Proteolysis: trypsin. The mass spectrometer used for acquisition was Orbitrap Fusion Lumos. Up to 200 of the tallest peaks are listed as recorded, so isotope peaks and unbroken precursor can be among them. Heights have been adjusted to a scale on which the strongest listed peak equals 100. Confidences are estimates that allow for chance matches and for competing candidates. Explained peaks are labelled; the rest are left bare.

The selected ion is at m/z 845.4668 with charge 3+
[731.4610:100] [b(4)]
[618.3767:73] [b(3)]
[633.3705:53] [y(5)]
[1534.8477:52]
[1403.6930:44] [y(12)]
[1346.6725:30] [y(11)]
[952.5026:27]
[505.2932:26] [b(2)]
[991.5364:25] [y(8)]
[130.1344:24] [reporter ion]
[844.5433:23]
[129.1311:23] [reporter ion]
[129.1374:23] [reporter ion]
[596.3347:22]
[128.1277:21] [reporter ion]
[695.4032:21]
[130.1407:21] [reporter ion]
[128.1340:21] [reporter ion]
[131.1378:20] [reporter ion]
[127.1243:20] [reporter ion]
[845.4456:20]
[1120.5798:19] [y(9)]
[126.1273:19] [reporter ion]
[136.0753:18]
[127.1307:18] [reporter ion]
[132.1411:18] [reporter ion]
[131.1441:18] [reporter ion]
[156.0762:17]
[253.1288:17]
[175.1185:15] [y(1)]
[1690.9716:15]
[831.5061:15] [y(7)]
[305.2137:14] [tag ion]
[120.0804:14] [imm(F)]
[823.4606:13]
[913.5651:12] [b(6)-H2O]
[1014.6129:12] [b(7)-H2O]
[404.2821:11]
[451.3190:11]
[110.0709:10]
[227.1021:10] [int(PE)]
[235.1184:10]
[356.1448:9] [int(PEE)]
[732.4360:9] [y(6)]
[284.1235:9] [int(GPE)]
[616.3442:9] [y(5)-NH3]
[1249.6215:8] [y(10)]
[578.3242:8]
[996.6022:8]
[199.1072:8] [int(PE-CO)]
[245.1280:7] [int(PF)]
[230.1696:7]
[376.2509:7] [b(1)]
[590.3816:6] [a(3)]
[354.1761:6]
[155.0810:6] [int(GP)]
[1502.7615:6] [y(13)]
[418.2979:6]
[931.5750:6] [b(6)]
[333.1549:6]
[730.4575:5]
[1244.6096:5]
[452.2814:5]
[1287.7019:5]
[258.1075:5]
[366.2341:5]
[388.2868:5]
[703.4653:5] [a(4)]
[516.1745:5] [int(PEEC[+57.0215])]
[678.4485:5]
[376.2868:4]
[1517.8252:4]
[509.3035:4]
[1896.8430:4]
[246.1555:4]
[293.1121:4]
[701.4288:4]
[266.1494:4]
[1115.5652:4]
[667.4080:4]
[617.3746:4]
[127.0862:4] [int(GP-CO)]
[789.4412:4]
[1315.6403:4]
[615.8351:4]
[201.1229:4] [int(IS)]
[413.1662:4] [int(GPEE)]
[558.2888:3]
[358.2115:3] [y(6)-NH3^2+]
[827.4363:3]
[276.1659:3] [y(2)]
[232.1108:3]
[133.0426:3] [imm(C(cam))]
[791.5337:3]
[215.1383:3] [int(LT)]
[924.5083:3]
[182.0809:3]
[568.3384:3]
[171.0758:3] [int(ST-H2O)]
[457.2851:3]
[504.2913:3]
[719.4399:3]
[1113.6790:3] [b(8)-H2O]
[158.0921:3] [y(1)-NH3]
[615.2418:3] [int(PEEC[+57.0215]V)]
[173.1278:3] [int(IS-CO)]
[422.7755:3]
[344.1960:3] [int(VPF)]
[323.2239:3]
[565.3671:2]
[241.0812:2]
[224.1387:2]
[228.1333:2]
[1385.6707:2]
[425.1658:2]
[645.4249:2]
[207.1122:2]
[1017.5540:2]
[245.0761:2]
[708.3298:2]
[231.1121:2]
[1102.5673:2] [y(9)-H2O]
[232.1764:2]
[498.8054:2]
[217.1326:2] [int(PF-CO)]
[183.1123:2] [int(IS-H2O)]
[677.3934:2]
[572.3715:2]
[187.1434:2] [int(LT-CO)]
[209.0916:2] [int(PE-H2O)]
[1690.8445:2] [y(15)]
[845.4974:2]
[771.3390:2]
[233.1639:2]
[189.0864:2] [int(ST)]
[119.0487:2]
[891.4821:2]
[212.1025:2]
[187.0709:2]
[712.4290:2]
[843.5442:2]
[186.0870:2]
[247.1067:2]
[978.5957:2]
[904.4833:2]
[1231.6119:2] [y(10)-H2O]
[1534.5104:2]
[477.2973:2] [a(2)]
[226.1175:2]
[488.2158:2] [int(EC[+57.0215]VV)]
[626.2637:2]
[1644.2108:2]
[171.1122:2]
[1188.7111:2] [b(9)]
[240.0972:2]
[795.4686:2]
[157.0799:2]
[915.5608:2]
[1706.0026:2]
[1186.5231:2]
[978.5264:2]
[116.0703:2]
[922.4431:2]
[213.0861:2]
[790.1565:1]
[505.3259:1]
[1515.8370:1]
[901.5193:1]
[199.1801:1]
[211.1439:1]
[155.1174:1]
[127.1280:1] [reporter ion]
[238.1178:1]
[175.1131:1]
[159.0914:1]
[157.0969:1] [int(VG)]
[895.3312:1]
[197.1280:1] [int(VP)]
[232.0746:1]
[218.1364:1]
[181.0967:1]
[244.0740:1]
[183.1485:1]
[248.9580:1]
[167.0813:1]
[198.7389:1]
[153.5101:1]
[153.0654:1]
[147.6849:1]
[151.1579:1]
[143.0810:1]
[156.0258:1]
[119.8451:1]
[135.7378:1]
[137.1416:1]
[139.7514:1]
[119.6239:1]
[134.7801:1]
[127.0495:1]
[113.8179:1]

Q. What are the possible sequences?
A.
1. [+304.2071]-AELLISTVGPEEC[+57.0215]VVPFLTR (99%)

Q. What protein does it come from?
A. Methionine--tRNA ligase, cytoplasmic (Mars1, Q68FL6), residues 26 to 45.

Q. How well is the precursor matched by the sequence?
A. The computed m/z is 845.4668; the error is therefore 0.0 ppm.